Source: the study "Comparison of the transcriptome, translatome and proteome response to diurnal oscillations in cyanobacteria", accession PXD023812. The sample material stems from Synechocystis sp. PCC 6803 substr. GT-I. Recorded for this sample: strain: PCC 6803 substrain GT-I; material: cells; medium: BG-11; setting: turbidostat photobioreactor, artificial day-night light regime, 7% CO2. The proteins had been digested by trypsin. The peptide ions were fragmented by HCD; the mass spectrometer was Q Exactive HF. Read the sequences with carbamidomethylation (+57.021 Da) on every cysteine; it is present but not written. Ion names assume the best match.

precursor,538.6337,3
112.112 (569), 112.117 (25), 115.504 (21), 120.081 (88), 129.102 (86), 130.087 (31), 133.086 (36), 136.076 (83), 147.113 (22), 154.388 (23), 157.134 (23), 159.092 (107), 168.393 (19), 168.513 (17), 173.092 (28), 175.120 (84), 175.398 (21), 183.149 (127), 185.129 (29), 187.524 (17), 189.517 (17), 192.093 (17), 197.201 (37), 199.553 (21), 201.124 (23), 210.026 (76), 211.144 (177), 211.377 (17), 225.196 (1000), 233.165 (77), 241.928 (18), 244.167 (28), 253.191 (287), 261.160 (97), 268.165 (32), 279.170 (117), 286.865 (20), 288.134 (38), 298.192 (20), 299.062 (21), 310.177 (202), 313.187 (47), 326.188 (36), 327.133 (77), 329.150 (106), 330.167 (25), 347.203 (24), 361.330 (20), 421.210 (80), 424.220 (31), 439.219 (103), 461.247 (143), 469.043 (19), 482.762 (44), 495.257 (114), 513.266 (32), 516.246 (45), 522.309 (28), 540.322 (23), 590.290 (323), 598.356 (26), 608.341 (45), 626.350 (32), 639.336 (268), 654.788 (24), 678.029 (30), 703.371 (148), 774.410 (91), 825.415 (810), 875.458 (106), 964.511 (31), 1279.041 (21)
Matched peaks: 590.290 y5+, 703.371 y6+, 461.247 y4+, 495.257 b5-H2O+, 875.458 y8+, 774.410 y7+, 175.120 y1+, 608.341 b6-H2O+, 513.266 b5+, 626.350 b6+, 424.220 b4-H2O+, 173.092 a2+, 598.356 a6+, 347.203 y3+
Proposed sequence: EAIQALLTAIENTAR (confident, 99%)
Mods: none
Calculated mass: 1612.8784 Da
Share of listed intensity explained: 18%
Bonds covered: 9 of 14
Source protein: Sll0318 protein (sll0318, Q57473)
Location: 162-176
Observed mass: 1612.879 Da
Residues the ladder does not order: E1-A5, T13-A14